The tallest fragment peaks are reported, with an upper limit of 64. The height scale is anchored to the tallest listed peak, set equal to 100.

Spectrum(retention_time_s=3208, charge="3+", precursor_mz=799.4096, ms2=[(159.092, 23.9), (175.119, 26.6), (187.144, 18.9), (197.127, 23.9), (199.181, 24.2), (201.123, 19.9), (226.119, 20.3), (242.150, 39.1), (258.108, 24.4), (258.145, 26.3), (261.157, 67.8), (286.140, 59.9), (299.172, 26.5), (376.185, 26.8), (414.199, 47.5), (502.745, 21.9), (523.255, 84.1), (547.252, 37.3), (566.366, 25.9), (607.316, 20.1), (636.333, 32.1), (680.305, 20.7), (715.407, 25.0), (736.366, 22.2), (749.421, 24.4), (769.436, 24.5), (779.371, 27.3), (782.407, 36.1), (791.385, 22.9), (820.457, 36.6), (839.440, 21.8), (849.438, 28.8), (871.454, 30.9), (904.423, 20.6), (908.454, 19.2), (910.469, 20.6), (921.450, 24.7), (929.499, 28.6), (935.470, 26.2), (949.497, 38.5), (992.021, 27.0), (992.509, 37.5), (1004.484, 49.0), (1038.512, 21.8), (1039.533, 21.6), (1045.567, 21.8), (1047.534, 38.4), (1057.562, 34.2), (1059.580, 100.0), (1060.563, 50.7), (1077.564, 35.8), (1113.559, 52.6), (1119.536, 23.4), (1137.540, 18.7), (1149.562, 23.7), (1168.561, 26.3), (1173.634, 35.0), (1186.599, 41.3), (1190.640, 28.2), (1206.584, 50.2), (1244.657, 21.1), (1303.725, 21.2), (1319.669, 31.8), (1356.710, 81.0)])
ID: (cam)-IDQLEGDHQLIQEALIFDNK
Assignment confidence: favoured, 70%
Other possibilities: ID(cam)QLEGDHQLIQEALIFDNK (outside chance, 15%)
Source protein: Alpha-actinin-1 (ACTN1, P12814)
Position in protein: 685-704
Taxon: Homo sapiens
Observed mass: 2395.207 Da
Fragment annotation, taking the likeliest candidate: 258.15 a2; 261.16 y2; 286.14 b2; 376.19 y3; 414.20 b3; 523.26 y4; 547.25 b9++; 636.33 y5; 749.42 y6; 820.46 y7; 935.47 y16++; 949.50 y8; 992.02 y17++; 1047.53 y18-NH3++; 1077.56 y9; 1113.56 y19++; 1173.63 y10-NH3; 1190.64 y10; 1206.58 b10; 1303.73 y11; 1319.67 b11

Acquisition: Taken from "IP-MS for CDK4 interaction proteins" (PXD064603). The material is from Homo sapiens. Sample conditions: strain: HEK-293T; material: cells; genotype: Flag-CDK4 overexpression; treatment: anti-Flag immunoprecipitation; time: 48 h after transfection; extract: Flag M2-agarose pull-down, SDS-PAGE. The protein sample was treated with trypsin for digestion. Fragmentation: HCD; instrument: Orbitrap Fusion Lumos.